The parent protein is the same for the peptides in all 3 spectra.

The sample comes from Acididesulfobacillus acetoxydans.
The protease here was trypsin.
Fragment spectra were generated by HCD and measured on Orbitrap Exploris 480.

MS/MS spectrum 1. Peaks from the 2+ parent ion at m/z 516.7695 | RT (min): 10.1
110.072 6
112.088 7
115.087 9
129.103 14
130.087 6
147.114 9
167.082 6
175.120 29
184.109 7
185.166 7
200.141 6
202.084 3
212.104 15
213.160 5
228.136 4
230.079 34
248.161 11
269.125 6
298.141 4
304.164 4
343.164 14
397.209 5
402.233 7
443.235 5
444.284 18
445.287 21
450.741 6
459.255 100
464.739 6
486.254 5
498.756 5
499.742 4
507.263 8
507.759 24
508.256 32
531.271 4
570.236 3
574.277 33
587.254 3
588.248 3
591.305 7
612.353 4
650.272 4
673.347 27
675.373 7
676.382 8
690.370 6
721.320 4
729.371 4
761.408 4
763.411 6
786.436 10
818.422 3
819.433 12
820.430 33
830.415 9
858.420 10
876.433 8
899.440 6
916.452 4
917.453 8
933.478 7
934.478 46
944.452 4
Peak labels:
175.120  y1
304.164  y2
591.305  y4
690.370  y5
402.233  y6^2
459.255  y7^2
230.079  b2
343.164  b3
729.371  b6
858.420  b7
443.235  y3-17
574.277  y4-17
673.347  y5-17
786.436  y6-17
450.741  y7-17^2
202.084  a2
507.759  parent-18^2
508.256  parent-17^2
185.166  internal LV-28
200.141  internal NL-28
213.160  internal LV
228.136  internal NL
112.088  immonium R-17
Proposed peptide: DNLVMRER (confidence 0.99)

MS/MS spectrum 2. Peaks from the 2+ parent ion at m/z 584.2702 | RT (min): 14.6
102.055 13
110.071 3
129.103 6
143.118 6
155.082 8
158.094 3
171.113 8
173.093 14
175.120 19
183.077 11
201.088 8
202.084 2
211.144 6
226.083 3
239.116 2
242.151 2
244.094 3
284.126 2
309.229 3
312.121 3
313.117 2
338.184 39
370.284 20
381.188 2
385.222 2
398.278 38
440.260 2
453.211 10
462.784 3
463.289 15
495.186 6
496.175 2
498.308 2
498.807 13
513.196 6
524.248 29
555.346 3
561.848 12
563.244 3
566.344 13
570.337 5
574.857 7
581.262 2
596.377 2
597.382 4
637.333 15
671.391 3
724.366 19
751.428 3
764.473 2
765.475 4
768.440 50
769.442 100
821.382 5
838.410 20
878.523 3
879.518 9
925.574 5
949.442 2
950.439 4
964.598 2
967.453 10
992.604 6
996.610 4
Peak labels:
175.120  y1
338.184  y2
453.211  y3
524.248  y4
637.333  y5
724.366  y6
838.410  y7
967.453  y8
201.088  b2
158.094  y1-17
821.382  y7-17
949.442  y8-18
183.077  b2-18
312.121  b3-18
513.196  b5-18
102.055  a1
173.093  a2
Proposed peptide: EAENSLADYR (confidence 0.99)

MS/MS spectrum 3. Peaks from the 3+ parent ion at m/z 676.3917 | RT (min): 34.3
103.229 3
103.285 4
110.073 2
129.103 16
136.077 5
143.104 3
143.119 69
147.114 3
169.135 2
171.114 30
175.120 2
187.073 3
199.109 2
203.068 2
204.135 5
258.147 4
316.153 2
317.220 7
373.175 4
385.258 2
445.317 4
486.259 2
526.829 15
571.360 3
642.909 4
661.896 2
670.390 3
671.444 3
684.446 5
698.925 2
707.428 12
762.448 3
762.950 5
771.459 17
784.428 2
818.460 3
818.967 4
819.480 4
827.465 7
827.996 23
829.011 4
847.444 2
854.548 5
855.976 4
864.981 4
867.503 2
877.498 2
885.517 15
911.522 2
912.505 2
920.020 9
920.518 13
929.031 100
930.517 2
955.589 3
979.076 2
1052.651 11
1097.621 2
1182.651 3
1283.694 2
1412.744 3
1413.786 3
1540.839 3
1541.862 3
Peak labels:
147.114  y1
204.135  y2
317.220  y3
445.317  y4
642.909  y11^2
707.428  y12^2
771.459  y13^2
827.996  y14^2
885.517  y15^2
929.031  y16^2
171.114  b2
258.147  b3
373.175  b4
486.259  b5
855.976  b15^2
129.103  y1-18
698.925  y12-17^2
762.448  y13-18^2
762.950  y13-17^2
819.480  y14-17^2
920.020  y16-18^2
920.518  y16-17^2
143.119  a2
670.390  parent-18^3
203.068  internal SD
316.153  internal SDL
Proposed peptide: AVSDLQENLRLLTEKLGK (confidence 0.99)
Likely co-fragmented peptide: EGIPTGLLSVPLR [z=2] - y1 175.120, b2 187.073, y3 385.258, y5 571.360, y6 684.446, y8 854.548, y10 1052.651

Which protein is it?
PspA/IM30 family (DEACI_2451, A0A8S0WGD1).

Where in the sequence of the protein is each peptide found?
EAENSLADYR (110-119), AVSDLQENLRLLTEKLGK (128-145), DNLVMRER (151-158).

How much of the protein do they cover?
They cover 36 of 239 residues (15%).